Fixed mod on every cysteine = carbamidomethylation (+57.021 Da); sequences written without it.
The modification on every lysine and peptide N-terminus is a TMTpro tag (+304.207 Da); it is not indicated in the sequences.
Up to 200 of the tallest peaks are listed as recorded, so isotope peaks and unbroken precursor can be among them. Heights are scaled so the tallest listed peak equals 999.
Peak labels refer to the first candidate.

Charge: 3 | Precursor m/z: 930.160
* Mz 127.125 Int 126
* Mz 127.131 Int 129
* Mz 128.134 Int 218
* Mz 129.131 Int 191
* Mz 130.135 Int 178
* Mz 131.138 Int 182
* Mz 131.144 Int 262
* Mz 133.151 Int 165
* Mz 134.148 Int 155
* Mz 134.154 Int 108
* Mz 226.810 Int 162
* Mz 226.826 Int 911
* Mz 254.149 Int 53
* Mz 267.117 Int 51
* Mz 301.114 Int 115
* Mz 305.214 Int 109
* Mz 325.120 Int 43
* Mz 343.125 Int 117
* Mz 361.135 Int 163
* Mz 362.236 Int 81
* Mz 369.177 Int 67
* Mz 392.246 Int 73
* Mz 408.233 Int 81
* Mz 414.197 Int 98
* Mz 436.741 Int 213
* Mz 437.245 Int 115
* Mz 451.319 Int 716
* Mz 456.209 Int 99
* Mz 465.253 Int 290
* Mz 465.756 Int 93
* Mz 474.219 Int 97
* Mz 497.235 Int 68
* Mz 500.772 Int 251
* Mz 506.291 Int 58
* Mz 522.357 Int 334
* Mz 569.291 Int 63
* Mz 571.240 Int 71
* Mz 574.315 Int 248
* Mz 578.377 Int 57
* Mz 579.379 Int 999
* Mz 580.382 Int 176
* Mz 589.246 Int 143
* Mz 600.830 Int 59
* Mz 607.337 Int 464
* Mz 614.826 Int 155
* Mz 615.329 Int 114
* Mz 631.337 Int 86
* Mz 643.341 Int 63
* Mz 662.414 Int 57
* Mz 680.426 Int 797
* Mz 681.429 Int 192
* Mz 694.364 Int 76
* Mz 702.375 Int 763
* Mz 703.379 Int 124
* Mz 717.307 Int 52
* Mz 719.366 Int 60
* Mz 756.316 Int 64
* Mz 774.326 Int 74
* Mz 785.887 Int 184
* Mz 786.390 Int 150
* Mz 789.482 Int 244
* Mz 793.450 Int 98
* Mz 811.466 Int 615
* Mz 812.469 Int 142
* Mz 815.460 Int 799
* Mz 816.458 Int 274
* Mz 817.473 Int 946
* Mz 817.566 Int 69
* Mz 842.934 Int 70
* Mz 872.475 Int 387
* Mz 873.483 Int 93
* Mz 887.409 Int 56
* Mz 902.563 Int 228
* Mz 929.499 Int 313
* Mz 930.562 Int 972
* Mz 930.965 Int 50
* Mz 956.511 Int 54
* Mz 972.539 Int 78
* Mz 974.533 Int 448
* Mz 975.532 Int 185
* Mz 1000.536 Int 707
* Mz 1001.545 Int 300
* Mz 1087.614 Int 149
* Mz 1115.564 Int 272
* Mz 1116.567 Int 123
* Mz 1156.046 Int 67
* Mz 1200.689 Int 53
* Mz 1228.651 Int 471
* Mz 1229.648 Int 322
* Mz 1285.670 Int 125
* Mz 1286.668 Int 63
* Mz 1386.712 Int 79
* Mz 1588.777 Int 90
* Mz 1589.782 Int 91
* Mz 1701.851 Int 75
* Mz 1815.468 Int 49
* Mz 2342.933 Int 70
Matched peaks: 451.319 y1 +K, 522.357 y2 +A, 579.379 y3 +G, 680.426 y4 +T, 811.466 y5 +M, 974.533 y6 +Y, 1087.614 y7 +L, 1200.689 y8 +L, 362.236 b1 +G, 574.315 b3 +PD, 631.337 b4 +G, 702.375 b5 +A, 815.460 b6 +L, 872.475 b7 +G, 1000.536 b9 +GA, 1115.564 b10 +N(+0.98), 1228.651 b11 +L, 1285.670 b12 +G, 1386.712 b13 +T, 1588.777 b15 +SD, 1701.851 b16 +L, 662.414 y4-H2O, 793.450 y5-H2O, 956.511 y6-H2O, 972.539 a9, 301.114 int GGAN(+0.98), 361.135 int GTSD, 305.214 whole tag, 127.125 tag reporter, 127.131 tag reporter, 128.134 tag reporter, 129.131 tag reporter, 130.135 tag reporter, 131.138 tag reporter, 131.144 tag reporter, 133.151 tag reporter, 134.148 tag reporter, 134.154 tag reporter, 580.382 y3 M+1, 681.429 y4 M+1, 703.379 b5 M+1, 812.469 y5 M+1, 816.458 b6 M+1, 873.483 b7 M+1, 975.532 y6 M+1, 1001.545 b9 M+1, 1116.567 b10 M+1, 1229.648 b11 M+1, 1286.668 b12 M+1, 1589.782 b15 M+1
ID: GPDGALGGAN(+0.98)LGTSDLLYMTGAK - 0.99
PTMs: deamidation on N10
Calculated monoisotopic mass: 2787.4610 Da
Explained intensity: 62%
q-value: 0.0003
Precursor neutral mass: 2787.458 Da
Residues the ladder does not order: P2-D3, G8-A9, S14-D15

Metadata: Proteolysis was carried out with trypsin. The mass spectrometer used for acquisition was Orbitrap Fusion Lumos.